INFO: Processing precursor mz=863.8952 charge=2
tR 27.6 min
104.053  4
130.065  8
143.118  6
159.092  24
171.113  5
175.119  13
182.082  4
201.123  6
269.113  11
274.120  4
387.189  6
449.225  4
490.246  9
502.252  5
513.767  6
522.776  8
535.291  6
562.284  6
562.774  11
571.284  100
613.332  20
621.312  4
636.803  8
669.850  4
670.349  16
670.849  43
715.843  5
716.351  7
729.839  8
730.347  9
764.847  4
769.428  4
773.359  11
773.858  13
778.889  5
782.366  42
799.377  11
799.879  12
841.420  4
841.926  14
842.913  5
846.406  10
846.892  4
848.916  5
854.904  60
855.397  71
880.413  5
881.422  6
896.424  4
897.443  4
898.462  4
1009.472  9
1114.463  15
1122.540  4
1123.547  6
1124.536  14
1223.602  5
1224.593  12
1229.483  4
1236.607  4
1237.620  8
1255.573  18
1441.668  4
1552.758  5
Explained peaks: 182.082 -> y1, 269.113 -> y2, 1114.463 -> y8, 1229.483 -> y9, 799.377 -> y12++, 613.332 -> b5, 769.428 -> b6, 898.462 -> b7, 513.767 -> b8++, 571.284 -> b9++, 636.803 -> b10++, 729.839 -> b11++, 773.359 -> b12++, 1123.547 -> b9-H2O, 1124.536 -> b9-NH3, 562.284 -> b9-H2O++, 562.774 -> b9-NH3++, 1255.573 -> b10-NH3, 1441.668 -> b11-NH3, 764.847 -> b12-NH3++, 201.123 -> a2, 854.904 -> p-H2O++, 855.397 -> p-NH3++, 274.120 -> internal-WS, 104.053 -> imm M, 159.092 -> imm W, 730.347 -> b11++ isotope, 773.858 -> b12++ isotope, 799.879 -> y12++ isotope
Hits:
  EVIRDREQDMWSY, 99%
Chemical formula: C74H111N21O25S; Matched intensity: 61%; Cleavages seen: 10 of 12; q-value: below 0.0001; Precursor neutral mass: 1725.776 Da; Residues whose order the peaks leave open: V2-R4

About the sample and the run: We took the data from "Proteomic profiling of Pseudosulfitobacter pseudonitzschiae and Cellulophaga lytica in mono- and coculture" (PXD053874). Species listed for the study: Cellulophaga lytica and Pseudosulfitobacter pseudonitzschiae. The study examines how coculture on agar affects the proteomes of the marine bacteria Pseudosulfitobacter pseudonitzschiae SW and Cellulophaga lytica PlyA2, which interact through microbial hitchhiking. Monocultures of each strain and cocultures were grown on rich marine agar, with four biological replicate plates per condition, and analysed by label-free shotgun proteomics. Digestion was done with trypsin. The instrument in this experiment was Orbitrap Exploris 480; ions were fragmented by HCD.